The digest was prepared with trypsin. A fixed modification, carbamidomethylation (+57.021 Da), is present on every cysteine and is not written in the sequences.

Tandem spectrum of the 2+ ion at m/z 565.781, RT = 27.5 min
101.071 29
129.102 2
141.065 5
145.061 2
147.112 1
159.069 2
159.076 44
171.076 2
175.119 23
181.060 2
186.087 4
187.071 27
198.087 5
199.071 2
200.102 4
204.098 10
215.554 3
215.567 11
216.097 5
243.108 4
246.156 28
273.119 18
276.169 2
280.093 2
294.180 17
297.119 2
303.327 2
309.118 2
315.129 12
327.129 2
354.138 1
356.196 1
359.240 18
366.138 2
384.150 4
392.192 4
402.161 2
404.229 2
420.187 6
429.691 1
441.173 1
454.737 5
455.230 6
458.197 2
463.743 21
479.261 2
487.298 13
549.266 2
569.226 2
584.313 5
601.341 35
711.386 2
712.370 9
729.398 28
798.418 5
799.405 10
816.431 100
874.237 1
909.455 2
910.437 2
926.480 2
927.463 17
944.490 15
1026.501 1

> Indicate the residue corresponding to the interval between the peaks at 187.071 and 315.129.
The gap is 128.058, which matches glutamine (Q), residue mass 128.059.

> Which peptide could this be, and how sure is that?
DAQSQNQIAR (99%)

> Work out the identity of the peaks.
175.119 is y1 | 246.156 is y2 | 359.240 is y3 | 487.298 is y4 | 601.341 is y5 | 729.398 is y6 | 816.431 is y7 | 944.490 is y8 | 187.071 is b2 | 315.129 is b3 | 402.161 is b4 | 584.313 is y5-NH3 | 712.370 is y6-NH3 | 798.418 is y7-H2O | 799.405 is y7-NH3 | 926.480 is y8-H2O | 927.463 is y8-NH3 | 463.743 is y8-H2O(2+) | 297.119 is b3-H2O | 384.150 is b4-H2O | 159.076 is a2 | 198.087 is internal QS-H2O | 200.102 is internal AQ | 216.097 is internal QS | 243.108 is internal QN | 458.197 is internal QSQN | 101.071 is imm Q